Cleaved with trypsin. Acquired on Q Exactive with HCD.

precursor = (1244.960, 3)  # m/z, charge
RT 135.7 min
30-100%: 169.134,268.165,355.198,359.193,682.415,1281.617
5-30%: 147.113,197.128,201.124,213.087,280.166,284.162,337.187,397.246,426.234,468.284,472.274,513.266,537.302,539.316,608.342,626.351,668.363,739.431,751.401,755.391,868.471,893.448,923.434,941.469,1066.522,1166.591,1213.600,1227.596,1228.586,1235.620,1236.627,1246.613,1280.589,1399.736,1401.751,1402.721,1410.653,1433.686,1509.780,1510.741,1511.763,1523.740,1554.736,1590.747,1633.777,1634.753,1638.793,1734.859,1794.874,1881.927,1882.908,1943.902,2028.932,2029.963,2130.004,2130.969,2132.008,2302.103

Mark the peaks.
147.113 (y1 +K), 359.193 (y3 +PD), 472.274 (y4 +I), 682.415 (y6 +PL), 1066.522 (y9 +C(+57.02)SH), 1281.617 (y12 +GGT), 1410.653 (y13 +E), 1523.740 (y14 +L), 1638.793 (y15 +D), 1794.874 (y17 +GV), 1881.927 (y18 +S), 941.469 (y18++), 2028.932 (y19 +F), 2130.004 (y20 +T), 2302.103 (y22 +TA), 201.124 (b2 +IS), 397.246 (b4 +PV), 468.284 (b5 +A), 626.351 (b7 +SA), 739.431 (b8 +L), 868.471 (b9 +E), 280.166 (b3-H2O), 537.302 (b6-H2O), 608.342 (b7-H2O), 169.134 (internal-PV-CO), 197.128 (internal-PV), 213.087 (internal-PD), 268.165 (internal-PVA), 284.162 (internal-SPV), 355.198 (internal-SPVA), 426.234 (internal-PVASA), 539.316 (internal-PVASAL)

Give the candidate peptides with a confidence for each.
1) ISPVASALETTFDVTATFSGVDLEGGTC(+57.02)SHPLIPDK 0.90

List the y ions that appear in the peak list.
y1, y3, y4, y6, y9, y12, y13, y14, y15, y17, y18, y19, y20 and y22.

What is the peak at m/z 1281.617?
That peak, m/z 1281.617, is y12: the last 12 residues (GGTCSHPLIPDK), charge 1+.

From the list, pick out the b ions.
b2, b4, b5, b7, b8 and b9.